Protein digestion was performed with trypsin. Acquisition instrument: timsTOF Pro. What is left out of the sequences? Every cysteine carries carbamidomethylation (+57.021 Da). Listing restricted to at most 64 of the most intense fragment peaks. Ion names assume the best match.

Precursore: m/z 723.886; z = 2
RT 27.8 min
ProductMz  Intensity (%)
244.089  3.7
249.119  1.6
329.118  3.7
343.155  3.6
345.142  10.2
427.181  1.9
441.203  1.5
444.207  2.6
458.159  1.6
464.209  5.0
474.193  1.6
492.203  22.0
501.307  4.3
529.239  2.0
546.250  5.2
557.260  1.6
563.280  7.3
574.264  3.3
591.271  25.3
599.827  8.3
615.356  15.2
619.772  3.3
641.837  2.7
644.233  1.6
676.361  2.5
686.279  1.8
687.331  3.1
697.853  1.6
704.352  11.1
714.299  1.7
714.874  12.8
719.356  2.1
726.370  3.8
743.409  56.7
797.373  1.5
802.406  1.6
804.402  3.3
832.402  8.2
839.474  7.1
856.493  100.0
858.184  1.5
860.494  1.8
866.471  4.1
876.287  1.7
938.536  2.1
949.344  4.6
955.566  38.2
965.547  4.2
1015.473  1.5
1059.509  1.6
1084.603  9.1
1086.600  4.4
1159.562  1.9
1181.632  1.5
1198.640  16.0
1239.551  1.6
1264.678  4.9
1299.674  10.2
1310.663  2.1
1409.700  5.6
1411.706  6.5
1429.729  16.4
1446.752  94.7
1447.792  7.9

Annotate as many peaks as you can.
501.307 is y4, 615.356 is y5, 743.409 is y6, 856.493 is y7, 955.566 is y8, 1084.603 is y9, 1198.640 is y10, 599.827 is y10^2, 1299.674 is y11, 249.119 is b2, 492.203 is b4, 591.271 is b5, 704.352 is b6, 832.402 is b7, 1159.562 is b10, 726.370 is y6-17, 839.474 is y7-17, 938.536 is y8-17, 1181.632 is y10-17, 641.837 is y11-17^2, 474.193 is b4-18, 687.331 is b6-17, 464.209 is a4, 563.280 is a5, 676.361 is a6, 714.874 is precursor-18^2, 1446.752 is precursor, 244.089 is int(NE), 343.155 is int(NEV), 444.207 is int(TNEV)

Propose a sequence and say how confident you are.
FTNEVLQNNVLR (firm)

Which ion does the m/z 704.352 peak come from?
The peak at m/z 704.352 is the ion b6, which here means the first 6 residues (FTNEVL), charge 1+.